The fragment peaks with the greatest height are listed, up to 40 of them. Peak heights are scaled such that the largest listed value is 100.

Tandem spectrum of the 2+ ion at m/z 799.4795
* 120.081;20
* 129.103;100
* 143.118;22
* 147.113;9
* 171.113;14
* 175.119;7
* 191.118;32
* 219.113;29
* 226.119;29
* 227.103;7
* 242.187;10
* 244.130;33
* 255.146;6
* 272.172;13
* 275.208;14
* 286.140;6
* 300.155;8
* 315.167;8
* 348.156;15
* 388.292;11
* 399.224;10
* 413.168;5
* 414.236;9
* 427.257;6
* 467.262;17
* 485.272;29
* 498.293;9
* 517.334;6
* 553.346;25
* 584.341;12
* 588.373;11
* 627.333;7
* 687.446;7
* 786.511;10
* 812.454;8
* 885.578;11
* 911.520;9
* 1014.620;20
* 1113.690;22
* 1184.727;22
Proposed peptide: GIDKAVEVVVAELKK (99%)
Mods: none | Formula: C72H128N18O22 | Theoretical neutral mass: 1596.9451 Da | Mass error: -0.4 ppm | Matched intensity: 69% | Bond coverage: 13 of 14 | Protein match: Chaperonin GroEL (groEL, A0A0K2G9S5) | Location: 118-132 | Protein's organism: Nitrospira moscoviensis | Measured neutral mass: 1596.944 Da | Order not fixed by the main ion series: G1-I2
Peak assignments:
* 120.081;20 (none)
* 129.103;100 (y1-H2O)
* 143.118;22 (a2)
* 147.113;9 (y1)
* 171.113;14 (b2)
* 175.119;7 (none)
* 191.118;32 (none)
* 219.113;29 (none)
* 226.119;29 (none)
* 227.103;7 (none)
* 242.187;10 (internal LK)
* 244.130;33 (internal DK)
* 255.146;6 (none)
* 272.172;13 (none)
* 275.208;14 (y2)
* 286.140;6 (b3)
* 300.155;8 (internal AVE)
* 315.167;8 (internal DKA)
* 348.156;15 (none)
* 388.292;11 (y3)
* 399.224;10 (internal AVEV)
* 413.168;5 (none)
* 414.236;9 (b4)
* 427.257;6 (internal VEVV)
* 467.262;17 (b5-H2O)
* 485.272;29 (b5)
* 498.293;9 (none)
* 517.334;6 (y4)
* 553.346;25 (none)
* 584.341;12 (b6)
* 588.373;11 (y5)
* 627.333;7 (none)
* 687.446;7 (y6)
* 786.511;10 (y7)
* 812.454;8 (b8)
* 885.578;11 (y8)
* 911.520;9 (b9)
* 1014.620;20 (y9)
* 1113.690;22 (y10)
* 1184.727;22 (y11)

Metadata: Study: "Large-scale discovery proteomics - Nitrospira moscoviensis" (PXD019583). In terms of species, the sample is from Nitrospira moscoviensis. Conditions of this sample: strain: M-1; genome: NZ_CP011801.1; material: cells; medium: NOB mineral salts medium with nitrite; setting: membrane bioreactor, steady state; extract: membrane protein fraction (DDM solubilised). Proteins were subjected to digestion with trypsin. The instrument in this experiment was Q Exactive.